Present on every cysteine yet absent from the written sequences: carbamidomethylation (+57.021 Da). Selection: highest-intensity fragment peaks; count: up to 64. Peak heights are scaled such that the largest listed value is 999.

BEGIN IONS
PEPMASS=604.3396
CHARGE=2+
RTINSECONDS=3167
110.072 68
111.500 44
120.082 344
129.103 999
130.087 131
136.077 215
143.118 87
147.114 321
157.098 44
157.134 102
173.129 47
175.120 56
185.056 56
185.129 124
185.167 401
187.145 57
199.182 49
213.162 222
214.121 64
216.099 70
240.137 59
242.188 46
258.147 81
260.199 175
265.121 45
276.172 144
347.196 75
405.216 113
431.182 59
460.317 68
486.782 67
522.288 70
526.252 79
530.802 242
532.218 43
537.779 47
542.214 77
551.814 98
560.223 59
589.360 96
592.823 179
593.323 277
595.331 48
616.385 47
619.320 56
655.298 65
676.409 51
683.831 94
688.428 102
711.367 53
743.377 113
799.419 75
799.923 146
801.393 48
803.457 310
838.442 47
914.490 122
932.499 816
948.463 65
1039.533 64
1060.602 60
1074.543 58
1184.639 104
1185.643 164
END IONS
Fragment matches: {"120.08": "immonium F", "129.10": "y1-H2O", "130.09": "y1-NH3", "147.11": "y1", "242.19": "y2-H2O", "260.20": "y2", "276.17": "b2", "405.22": "b3", "431.18": "internal DVES", "460.32": "y4", "522.29": "y9-NH3++", "530.80": "y9++", "589.36": "y5", "595.33": "prec-H2O++", "688.43": "y6", "803.46": "y7", "914.49": "y8-H2O", "932.50": "y8", "1060.60": "y9"}
Candidates:
#1 FKEDVESILK [0.99]
Formula: C55H90N12O18 | Theoretical neutral mass: 1206.6496 Da | Precursor error: +12.4 ppm | Cleavages seen: 8 of 9

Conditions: Digested with trypsin. MS/MS on Orbitrap Fusion Lumos, fragmentation by HCD.